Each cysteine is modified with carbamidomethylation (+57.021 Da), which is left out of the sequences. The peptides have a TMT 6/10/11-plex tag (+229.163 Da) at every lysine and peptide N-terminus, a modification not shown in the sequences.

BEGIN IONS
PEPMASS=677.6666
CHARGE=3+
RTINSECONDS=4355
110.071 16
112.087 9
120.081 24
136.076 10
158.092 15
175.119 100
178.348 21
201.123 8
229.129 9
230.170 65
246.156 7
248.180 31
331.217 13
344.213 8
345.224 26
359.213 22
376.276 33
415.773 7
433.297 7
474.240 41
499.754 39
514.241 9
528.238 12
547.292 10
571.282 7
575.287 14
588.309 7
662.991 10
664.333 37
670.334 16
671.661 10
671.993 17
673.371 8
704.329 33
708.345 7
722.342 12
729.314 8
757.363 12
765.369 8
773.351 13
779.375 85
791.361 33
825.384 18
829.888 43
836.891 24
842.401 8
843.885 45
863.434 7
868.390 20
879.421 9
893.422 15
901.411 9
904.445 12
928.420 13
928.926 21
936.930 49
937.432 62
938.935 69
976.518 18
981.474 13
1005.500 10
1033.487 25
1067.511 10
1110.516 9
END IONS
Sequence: EDTESLEIFQNEVAR plus a sodium ion in place of a proton (+21.982 Da), site not determined
P(correct): 90%
Precursor neutral mass: 2029.978 Da
Fragment assignments: 175.119: y1; 246.156: y2; 345.224: y3; 588.309: y5; 863.434: y7; 976.518: y8; 664.333: y11(2+); 779.375: y13(2+); 836.891: y14(2+); 359.213: b1; 474.240: b2; 575.287: b3; 704.329: b4; 791.361: b5; 904.445: b6; 158.092: y1-17; 229.129: y2-17; 571.282: y5-17; 1110.516: y9-17; 773.351: b5-18; 331.217: a1; 547.292: a3; 671.661: precursor-18(3+); 671.993: precursor-17(3+); 201.123: internal-SL; 112.087: immonium R-17; 120.081: immonium F; 230.170: intact tag

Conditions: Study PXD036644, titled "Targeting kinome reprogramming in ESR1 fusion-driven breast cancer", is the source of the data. Species in the dataset: Homo sapiens and Mus musculus. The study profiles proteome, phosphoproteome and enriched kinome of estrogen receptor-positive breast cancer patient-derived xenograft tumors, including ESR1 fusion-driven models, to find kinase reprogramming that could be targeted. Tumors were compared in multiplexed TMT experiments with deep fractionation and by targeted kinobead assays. Experimental condition: material: patient-derived xenograft tumor; clinical group: ER-positive breast cancer; fraction: 05. Proteins were digested with trypsin. Fragment spectra were generated by HCD and measured on LTQ Orbitrap.